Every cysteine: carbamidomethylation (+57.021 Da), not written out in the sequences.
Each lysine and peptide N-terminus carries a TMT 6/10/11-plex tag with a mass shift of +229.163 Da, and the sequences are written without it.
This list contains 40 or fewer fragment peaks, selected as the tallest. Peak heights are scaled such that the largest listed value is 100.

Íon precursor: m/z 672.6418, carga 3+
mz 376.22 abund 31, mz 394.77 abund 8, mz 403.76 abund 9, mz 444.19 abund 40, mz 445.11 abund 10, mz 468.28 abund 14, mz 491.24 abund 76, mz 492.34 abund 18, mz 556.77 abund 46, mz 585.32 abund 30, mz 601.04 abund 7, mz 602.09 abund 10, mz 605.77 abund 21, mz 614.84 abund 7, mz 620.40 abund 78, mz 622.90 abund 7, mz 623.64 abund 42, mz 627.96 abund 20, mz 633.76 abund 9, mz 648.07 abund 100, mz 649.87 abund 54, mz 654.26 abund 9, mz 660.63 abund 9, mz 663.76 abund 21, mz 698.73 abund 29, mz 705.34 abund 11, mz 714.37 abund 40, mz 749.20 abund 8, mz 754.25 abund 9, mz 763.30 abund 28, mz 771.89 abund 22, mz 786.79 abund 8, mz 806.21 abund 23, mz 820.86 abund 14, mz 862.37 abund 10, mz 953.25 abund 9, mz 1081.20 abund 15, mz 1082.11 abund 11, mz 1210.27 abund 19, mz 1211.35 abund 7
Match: TLPS[Phospho]EDEEGEEDK
Probability: 98%
Molecular formula: C75[13C]8H133N16[15N]2O37P | Calculated mass: 2014.9026 Da | Share of listed intensity explained: 68% | Bond coverage: 7 of 12 | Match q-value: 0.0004 | Protein: Nesprin-1 (Syne1, Q6ZWR6) | Protein's organism: Mus musculus | Precursor neutral mass: 2014.904 Da
Fragment assignments:
376.22 y1
491.24 y2
620.40 y3
749.20 y4
806.21 y5
403.76 y5++
468.28 y6++
786.79 y11++
444.19 b2
1081.20 b7
1210.27 b8
605.77 b8++
698.73 b10++
763.30 b11++
820.86 b12++
556.77 b8-H3PO4++
585.32 b9-H3PO4++
649.87 b10-H3PO4++
714.37 b11-H3PO4++
754.25 b11-H2O++
771.89 b12-H3PO4++
445.11 b2 13C
1082.11 b7 13C
1211.35 b8 13C

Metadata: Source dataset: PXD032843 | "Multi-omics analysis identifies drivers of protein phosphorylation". Source organism: Mus musculus. Recorded for this sample: strain: Collaborative Cross strains (mixed in multiplex); material: liver; treatment: fasted 6 hours; extract: Fe-NTA phosphopeptide enrichment; multiplexed samples: male and female mice of 58 Collaborative Cross strains plus pooled reference. Digestion protease: trypsin. Spectra were acquired by CID fragmentation. The fragment scans are low resolution (about ±0.5 m/z).